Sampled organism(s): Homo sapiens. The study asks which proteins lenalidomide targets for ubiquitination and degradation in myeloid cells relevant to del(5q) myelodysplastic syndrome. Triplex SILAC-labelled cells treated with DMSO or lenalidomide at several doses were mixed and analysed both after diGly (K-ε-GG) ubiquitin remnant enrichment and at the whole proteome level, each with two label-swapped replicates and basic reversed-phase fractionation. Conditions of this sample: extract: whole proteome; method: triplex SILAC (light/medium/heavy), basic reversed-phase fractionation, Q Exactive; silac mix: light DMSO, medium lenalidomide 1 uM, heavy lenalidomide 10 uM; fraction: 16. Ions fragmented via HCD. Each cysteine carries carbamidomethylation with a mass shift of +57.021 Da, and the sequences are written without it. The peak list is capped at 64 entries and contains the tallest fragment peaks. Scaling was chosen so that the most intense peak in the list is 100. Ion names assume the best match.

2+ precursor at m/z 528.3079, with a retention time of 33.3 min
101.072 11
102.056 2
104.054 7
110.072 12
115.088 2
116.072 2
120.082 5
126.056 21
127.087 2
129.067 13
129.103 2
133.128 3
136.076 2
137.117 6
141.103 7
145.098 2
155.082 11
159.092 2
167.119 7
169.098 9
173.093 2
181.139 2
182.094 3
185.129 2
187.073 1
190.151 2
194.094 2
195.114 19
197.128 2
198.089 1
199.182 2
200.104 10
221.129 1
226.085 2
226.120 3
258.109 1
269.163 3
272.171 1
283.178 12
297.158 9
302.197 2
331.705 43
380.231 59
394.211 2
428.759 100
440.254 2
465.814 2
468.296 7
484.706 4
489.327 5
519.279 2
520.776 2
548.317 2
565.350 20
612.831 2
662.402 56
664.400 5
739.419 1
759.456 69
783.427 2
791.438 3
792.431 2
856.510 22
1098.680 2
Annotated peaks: y2+ +PR at 272.171, y4+ +PV at 468.296, y5+ +P at 565.350, y5++ at 283.178, y6+ +P at 662.402, y6++ at 331.705, y7+ +P at 759.456, y7++ at 380.231, y8+ +P at 856.510, y8++ at 428.759, b2+ +GA at 129.067, b3+ +A at 200.104, b4+ +P at 297.158, b5+ +P at 394.211, y5-NH3+ at 548.317, b3-H2O+ at 182.094, a2+ at 101.072, a4+ at 269.163, internal-AP-CO at 141.103, internal-PP-CO at 167.119, internal-AP at 169.098, internal-PP at 195.114, internal-PV at 197.128
Candidates:
  GAAPPPPPVPR (confidence 0.90)
Modified residues: none; Formula: C49H78N14O12; Monoisotopic mass: 1054.5924 Da; Explained intensity: 79%; Residues the ladder does not order: G1-A2, P8-V9, P10-R11